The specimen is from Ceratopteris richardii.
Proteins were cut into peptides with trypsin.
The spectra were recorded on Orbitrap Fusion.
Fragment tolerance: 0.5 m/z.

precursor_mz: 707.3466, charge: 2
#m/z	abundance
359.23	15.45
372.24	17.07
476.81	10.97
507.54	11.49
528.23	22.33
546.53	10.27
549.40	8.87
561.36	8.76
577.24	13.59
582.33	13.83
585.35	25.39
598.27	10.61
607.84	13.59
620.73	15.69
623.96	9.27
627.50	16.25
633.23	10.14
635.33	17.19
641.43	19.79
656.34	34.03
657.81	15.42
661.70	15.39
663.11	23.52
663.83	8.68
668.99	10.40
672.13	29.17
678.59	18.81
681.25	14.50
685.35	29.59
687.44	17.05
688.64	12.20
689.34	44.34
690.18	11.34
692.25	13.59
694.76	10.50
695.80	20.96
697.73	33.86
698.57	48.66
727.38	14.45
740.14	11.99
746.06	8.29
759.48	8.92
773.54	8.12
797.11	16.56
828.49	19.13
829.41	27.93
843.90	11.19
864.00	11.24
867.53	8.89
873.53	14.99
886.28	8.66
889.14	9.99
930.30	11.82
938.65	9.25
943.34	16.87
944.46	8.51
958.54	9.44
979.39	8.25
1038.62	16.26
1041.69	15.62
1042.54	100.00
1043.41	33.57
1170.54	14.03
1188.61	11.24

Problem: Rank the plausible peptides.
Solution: (ac)-ADVEETAAGGVQPK [almost certain, 99%]

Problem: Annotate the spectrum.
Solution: {"372.24": "y3", "528.23": "y5", "585.35": "y6", "656.34": "y7", "687.44": "b6", "698.57": "parent-H2O^2+", "727.38": "y8", "828.49": "y9", "829.41": "b8", "886.28": "b9", "943.34": "b10", "944.46": "b10 isotope", "1042.54": "b11", "1043.41": "b11 isotope", "1170.54": "b12"}

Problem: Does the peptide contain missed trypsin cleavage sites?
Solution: Zero.

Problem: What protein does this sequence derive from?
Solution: 40S ribosomal protein S15 (KP509_37G059400, A0A8T2Q9I2), residues 2 to 15.

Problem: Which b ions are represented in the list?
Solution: b6, b8, b9, b10, b11 and b12.

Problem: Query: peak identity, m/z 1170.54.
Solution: The identity of the m/z 1170.54 peak is b12: the first 12 residues (ADVEETAAGGVQ), charge 1+.